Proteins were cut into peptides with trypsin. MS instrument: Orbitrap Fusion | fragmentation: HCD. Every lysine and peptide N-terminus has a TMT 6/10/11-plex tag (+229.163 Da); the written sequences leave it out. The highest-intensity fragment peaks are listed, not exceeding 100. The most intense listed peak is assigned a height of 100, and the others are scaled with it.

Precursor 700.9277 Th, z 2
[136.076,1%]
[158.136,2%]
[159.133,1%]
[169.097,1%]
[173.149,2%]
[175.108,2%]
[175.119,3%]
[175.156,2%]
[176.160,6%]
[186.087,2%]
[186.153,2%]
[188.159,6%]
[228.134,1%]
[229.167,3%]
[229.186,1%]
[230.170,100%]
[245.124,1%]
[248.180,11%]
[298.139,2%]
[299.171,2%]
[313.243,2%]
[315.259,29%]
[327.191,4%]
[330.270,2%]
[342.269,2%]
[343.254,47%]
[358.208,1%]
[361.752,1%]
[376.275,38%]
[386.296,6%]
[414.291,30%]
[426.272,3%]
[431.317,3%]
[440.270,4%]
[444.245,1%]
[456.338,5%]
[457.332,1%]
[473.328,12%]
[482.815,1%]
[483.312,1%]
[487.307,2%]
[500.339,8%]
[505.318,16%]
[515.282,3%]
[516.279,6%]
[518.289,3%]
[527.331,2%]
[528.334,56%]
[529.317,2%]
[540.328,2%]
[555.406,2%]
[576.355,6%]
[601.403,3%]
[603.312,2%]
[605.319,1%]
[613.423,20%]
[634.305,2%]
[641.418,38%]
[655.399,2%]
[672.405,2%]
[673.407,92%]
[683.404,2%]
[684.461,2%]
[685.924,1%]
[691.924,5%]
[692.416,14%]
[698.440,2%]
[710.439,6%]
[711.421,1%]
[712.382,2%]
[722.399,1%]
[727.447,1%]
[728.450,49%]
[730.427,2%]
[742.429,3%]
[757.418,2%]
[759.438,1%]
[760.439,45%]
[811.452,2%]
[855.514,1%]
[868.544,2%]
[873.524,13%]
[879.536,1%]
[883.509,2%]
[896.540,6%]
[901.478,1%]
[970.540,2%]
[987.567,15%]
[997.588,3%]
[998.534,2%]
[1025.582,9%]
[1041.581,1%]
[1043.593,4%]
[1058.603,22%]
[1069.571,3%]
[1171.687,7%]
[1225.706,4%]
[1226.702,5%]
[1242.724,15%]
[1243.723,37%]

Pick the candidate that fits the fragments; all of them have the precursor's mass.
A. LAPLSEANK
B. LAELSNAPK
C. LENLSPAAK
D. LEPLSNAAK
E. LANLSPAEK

LANLSPAEK, listed as E. Match counts for b and y ions: 6 for A, 7 for B, 5 for C, 5 for D and 15 for E.

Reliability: 0.99
Labelled peaks: 169.097 = internal PA, 186.087 = internal AN, 228.134 = internal NL, 230.170 = intact tag, 298.139 = internal PAE, 299.171 = internal ANL, 315.259 = a1, 343.254 = b1, 376.275 = y1, 386.296 = a2, 414.291 = b2, 487.307 = y2-H2O, 500.339 = a3, 505.318 = y2, 528.334 = b3, 576.355 = y3, 613.423 = a4, 641.418 = b4, 655.399 = y4-H2O, 673.407 = y4, 691.924 = parent-H2O++, 692.416 = parent-NH3++, 710.439 = b5-H2O, 711.421 = b5-NH3, 728.450 = b5, 742.429 = y5-H2O, 760.439 = y5, 855.514 = y6-H2O, 868.544 = a7, 873.524 = y6, 896.540 = b7, 970.540 = y7-NH3, 987.567 = y7, 997.588 = a8, 1025.582 = b8, 1041.581 = y8-NH3, 1058.603 = y8